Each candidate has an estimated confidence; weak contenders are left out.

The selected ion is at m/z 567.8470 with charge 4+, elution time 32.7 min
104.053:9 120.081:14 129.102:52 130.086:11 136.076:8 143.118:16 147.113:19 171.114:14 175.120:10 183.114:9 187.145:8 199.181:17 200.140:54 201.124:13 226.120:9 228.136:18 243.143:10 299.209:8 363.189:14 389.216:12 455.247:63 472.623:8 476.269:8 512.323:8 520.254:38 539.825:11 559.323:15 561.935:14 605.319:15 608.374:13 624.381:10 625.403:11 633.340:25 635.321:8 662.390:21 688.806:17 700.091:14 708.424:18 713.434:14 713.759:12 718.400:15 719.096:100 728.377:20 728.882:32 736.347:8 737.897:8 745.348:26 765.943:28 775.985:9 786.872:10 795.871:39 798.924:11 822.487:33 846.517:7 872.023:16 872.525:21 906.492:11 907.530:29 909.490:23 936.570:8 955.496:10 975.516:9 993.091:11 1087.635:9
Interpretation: IGINKVLDSLKLQKLEISEK
P(correct): 99%
Molecular formula: C102H182N26O31
Monoisotopic mass: 2267.3464 Da
Error: +5.5 ppm
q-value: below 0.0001
Source protein: Indolepyruvate oxidoreductase subunit IorA (iorA1, Q6M0F5)
Protein's organism: Methanococcus maripaludis
Residues the ladder does not order: S9-L10, L12-K14, S18-E19
Annotated peaks:
- 129.10: y1-H2O
- 130.09: y1-NH3
- 143.12: a2
- 147.11: y1
- 171.11: b2
- 363.19: y3
- 472.62: y12+++
- 476.27: y4
- 605.32: y5
- 608.37: y10++
- 624.38: y16+++
- 625.40: b6
- 662.39: y17+++
- 700.09: y18+++
- 708.42: y12++
- 718.40: y6
- 719.10: y19+++
- 765.94: y13++
- 775.99: b14++
- 822.49: y14++
- 872.02: y15++
- 872.53: y15++ isotope
- 993.09: y17++
- 1087.64: y9

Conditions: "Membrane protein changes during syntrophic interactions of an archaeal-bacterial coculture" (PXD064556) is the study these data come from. Organisms in this study: Nitratidesulfovibrio vulgaris str. Hildenborough and Methanococcus maripaludis S2. Experimental condition: treatment: monoculture; material: whole cells; medium: CCMA medium, anaerobic, 37 °C; time: stationary phase. Protease for the digest: trypsin. Acquired on Orbitrap Exploris 480 with HCD.